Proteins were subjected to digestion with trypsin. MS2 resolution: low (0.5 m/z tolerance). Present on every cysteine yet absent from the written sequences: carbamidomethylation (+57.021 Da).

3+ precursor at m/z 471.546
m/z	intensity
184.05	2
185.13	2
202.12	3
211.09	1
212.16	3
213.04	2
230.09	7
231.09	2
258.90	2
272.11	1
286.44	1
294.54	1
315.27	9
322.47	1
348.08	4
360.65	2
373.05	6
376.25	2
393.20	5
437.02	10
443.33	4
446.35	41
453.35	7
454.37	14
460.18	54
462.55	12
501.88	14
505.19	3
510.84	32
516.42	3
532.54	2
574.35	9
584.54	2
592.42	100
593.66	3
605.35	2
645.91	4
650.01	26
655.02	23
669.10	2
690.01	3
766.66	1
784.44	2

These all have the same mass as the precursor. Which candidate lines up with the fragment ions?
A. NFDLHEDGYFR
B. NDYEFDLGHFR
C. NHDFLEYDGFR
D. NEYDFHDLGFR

Option B. Matched b and y ions per candidate: 5 for A, 13 for B, 5 for C and 5 for D.

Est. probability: 99%
Assignments:
202.12	a2
212.16	b2-H2O
230.09	b2
258.90	y4(2+)
315.27	y5(2+)
373.05	y6(2+)
376.25	b3-NH3
393.20	b3
446.35	y7(2+)
501.88	y8-H2O(2+)
505.19	b4-NH3
510.84	y8(2+)
516.42	y4
592.42	y9(2+)
650.01	y10(2+)
669.10	b5